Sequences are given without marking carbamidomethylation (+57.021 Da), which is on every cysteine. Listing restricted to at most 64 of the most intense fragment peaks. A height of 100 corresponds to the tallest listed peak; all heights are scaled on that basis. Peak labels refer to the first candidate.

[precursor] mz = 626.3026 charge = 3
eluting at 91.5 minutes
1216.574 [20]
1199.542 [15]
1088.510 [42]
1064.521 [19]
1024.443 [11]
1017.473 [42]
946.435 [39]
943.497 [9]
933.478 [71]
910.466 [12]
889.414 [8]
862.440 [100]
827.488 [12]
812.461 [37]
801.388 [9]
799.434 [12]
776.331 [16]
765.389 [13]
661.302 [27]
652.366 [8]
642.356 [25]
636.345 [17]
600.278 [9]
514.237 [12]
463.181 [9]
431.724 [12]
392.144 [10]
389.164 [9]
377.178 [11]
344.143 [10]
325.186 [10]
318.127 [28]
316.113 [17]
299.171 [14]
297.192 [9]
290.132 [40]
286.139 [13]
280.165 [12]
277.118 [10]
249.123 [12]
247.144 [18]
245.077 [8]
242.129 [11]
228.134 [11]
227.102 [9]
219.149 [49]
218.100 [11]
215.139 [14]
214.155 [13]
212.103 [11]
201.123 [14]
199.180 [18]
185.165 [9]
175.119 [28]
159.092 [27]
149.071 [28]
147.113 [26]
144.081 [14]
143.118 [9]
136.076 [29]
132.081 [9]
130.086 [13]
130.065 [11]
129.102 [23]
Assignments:
m/z 175.12: y1
m/z 377.18: y3
m/z 514.24: y4
m/z 661.30: y5
m/z 776.33: y6
m/z 889.41: y7
m/z 946.44: y8
m/z 1017.47: y9
m/z 1088.51: y10
m/z 247.14: b2
m/z 1216.57: b12
m/z 600.28: y11-NH3++
m/z 219.15: a2
m/z 286.14: int(DAV)
m/z 299.17: int(AVQ)
m/z 316.11: int(EDA)
m/z 392.14: int(FED)
m/z 463.18: int(FEDA)
Top hit: VFEDAVQAAGLDFHSDR
Posterior probability: 90%
Modified residues: none | Theoretical neutral mass: 1875.8751 Da | Explained intensity: 31% | Backbone bonds with an ion: 10 of 16 | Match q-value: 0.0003 | Protein: Si:ch211-114c17.1 (si:ch211-114c17.1, A0A8C4ESU1) | Location: 186-202 | Species: Dicentrarchus labrax | Neutral mass: 1875.886 Da

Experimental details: Source organism: Dicentrarchus labrax. Experimental condition: material: liver; time: 85 days of feeding. Peptides were generated by digestion with trypsin. For these measurements the instrument was Q Exactive.